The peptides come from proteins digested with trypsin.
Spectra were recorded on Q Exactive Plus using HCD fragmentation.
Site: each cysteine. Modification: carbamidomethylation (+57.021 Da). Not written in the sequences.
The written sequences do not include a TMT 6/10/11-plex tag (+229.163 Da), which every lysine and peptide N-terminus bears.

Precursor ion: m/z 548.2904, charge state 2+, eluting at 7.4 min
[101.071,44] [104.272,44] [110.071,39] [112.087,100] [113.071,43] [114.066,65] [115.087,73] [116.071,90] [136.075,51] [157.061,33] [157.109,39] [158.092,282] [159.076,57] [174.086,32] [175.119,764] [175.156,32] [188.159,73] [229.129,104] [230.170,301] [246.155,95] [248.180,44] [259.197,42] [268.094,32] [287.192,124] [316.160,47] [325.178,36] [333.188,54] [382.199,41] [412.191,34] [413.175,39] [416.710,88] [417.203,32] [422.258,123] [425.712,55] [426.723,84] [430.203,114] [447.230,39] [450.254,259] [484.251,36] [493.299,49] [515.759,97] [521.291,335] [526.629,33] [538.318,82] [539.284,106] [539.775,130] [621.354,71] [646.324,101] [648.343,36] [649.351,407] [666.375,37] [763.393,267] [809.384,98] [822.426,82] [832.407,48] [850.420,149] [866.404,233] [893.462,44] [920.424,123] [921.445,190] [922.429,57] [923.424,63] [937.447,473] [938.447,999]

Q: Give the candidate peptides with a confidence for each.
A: GYAQNSAR, 99%

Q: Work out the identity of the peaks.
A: y1 = 175.119; y2 = 246.155; y3 = 333.188; y4 = 447.230; y6 = 646.324; y7 = 809.384; b1 = 287.192; b2 = 450.254; b3 = 521.291; b4 = 649.351; b5 = 763.393; b6 = 850.420; y1-H2O = 157.109; y1-NH3 = 158.092; y2-NH3 = 229.129; y3-NH3 = 316.160; y4-NH3 = 430.203; b6-H2O = 832.407; a1 = 259.197; a2 = 422.258; a3 = 493.299; a4 = 621.354; a6 = 822.426; precursor-H2O^2 = 539.284; precursor-NH3^2 = 539.775; internal SA = 159.076; imm Q = 101.071; imm R-NH3 = 112.087; imm Y = 136.075; whole tag = 230.170

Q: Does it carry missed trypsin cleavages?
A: No, none.